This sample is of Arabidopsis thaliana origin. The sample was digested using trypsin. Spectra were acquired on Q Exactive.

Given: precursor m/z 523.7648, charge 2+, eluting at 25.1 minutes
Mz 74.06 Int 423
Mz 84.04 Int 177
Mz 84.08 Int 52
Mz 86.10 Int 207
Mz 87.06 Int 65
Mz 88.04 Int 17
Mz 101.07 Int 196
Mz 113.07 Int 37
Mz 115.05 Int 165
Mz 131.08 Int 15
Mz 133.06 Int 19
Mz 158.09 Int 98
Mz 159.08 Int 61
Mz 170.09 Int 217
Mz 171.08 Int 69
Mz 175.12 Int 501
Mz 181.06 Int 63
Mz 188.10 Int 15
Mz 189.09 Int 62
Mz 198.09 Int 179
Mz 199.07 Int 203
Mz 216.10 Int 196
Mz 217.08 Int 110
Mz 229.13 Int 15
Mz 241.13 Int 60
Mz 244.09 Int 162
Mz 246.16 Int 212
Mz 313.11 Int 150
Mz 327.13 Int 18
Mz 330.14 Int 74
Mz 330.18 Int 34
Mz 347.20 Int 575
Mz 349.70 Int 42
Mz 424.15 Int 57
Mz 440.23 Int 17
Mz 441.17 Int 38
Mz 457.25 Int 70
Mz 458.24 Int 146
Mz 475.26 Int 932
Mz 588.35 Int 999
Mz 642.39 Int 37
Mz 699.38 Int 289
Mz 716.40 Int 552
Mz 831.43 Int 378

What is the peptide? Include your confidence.
GGTDQLQTAR
Estimated confidence: firm
Other contenders: none

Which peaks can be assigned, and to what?
y1 175.12, y2 246.16, y3 347.20, y4 475.26, y5 588.35, y6 716.40, y7 831.43, b2 115.05, b3 216.10, y1-NH3 158.09, y2-NH3 229.13, y3-NH3 330.18, y4-H2O 457.25, y4-NH3 458.24, y6-NH3 699.38, y6-H2O++ 349.70, b3-H2O 198.09, b4-H2O 313.11, b5-H2O 441.17, a2 87.06, a3 188.10, int. GT-CO 131.08, int. GT 159.08, int. TD-CO 189.09, int. TD-H2O 199.07, int. TD 217.08, int. DQ 244.09, imm T 74.06, imm Q-NH3 84.04, imm L/I 86.10, imm D 88.04, imm Q 101.07

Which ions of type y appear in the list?
y1, y2, y3, y4, y5, y6 and y7.